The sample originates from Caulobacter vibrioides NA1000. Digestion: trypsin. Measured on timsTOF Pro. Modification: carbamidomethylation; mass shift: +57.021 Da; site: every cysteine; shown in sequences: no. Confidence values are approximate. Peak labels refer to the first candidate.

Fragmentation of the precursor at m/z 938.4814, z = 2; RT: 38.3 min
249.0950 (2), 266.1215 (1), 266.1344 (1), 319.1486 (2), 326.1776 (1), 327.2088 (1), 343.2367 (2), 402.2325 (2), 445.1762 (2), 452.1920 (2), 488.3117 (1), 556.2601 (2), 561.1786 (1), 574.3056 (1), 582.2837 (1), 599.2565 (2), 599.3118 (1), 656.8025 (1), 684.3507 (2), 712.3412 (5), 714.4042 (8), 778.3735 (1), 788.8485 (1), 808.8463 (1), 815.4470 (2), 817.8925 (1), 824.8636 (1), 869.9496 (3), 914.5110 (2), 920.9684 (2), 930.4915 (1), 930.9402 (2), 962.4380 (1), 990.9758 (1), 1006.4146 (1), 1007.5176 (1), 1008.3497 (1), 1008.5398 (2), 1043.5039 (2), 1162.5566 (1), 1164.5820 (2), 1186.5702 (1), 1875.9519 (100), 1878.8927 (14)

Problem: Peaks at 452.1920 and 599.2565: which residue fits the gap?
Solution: gap=147.0645; residue=phenylalanine (F); residue mass=147.0684

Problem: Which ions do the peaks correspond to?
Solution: b2-NH3 249.0950 | b2 266.1215 | b3-H2O 319.1486 | b4 452.1920 | y4 488.3117 | y10-NH3++ 574.3056 | b5 599.2565 | a6 684.3507 | b6 712.3412 | y6 714.4042 | y7 815.4470 | y15++ 869.9496 | y8 914.5110 | b8 962.4380 | b9-H2O 1043.5039 | b10 1162.5566 | precursor 1875.9519

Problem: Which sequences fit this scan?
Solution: HQADFIYSVTPQ(deam)VELK
Match probability: 0.95
Other possibilities: none found

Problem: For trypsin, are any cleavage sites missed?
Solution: None.

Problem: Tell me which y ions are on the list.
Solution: y4, y6, y7, y8 and y15.

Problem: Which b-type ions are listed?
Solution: b2, b4, b5, b6, b8 and b10.

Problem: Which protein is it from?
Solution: TonB-dependent receptor (CCNA_03249, A0A0H3CBW4), residues 736 to 751 (not unique: other genes encoding it, 1).